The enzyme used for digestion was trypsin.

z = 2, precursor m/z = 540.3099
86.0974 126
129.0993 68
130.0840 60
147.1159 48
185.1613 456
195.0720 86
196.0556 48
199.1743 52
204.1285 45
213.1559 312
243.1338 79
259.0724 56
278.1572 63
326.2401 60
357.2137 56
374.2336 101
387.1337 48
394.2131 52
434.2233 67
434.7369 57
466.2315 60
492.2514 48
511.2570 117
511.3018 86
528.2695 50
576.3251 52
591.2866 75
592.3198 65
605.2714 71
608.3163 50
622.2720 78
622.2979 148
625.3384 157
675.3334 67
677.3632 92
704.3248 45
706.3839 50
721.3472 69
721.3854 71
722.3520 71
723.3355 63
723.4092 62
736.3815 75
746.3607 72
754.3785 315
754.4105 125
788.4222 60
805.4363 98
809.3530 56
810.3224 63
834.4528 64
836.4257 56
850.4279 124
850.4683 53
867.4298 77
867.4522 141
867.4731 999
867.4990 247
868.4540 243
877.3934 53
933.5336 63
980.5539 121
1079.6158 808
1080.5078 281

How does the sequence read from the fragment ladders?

The 2+ precursor ion, m/z 540.3099, has neutral mass 1078.605 Da.

y series, C-terminal end first, starting from the mass of water plus a proton (19.018):
y? 374.2336: +355.2158 = an unread stretch
y? 511.3018: +137.0682 = H
y? 625.3384: +114.0366 = N
y? 754.3785: +129.0401 = E
y? 867.4731: +113.0946 = L/I
y? 980.5539: +113.0808 = L/I
The gap from the last y ion to the whole peptide (MH+) is 99.06, which corresponds to V

The b series is read from the N-terminus and starts from a proton (1.007):
b2 213.1559: +212.1486 = a mass that would fit L/I + V
b3 326.2401: +113.0842 = L/I
b? 706.3839: +380.1438 = an unread stretch
b? 834.4528: +128.0689 = Q
b? 933.5336: +99.0808 = V
Going from the last b ion to the whole peptide (MH+ minus water): 128.07 = K

Peptide match VILENHQVK; calc. mass 1078.613 Da. The ladders do not distinguish L from I.

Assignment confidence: 85%
Not ruled out: IVLENHQVK (confidence 10%)
Peaks accounted for for the leading candidate: 374.2336 y3+, 511.3018 y4+, 625.3384 y5+, 754.3785 y6+, 867.4731 y7+, 980.5539 y8+, 213.1559 b2+, 326.2401 b3+, 706.3839 b6+, 834.4528 b7+, 933.5336 b8+, 130.0840 y1-NH3+, 357.2137 y3-NH3+, 608.3163 y5-NH3+, 736.3815 y6-H2O+, 850.4279 y7-NH3+, 185.1613 a2+, 1079.6158 precursor+, 243.1338 int LE, 86.0974 immonium L/I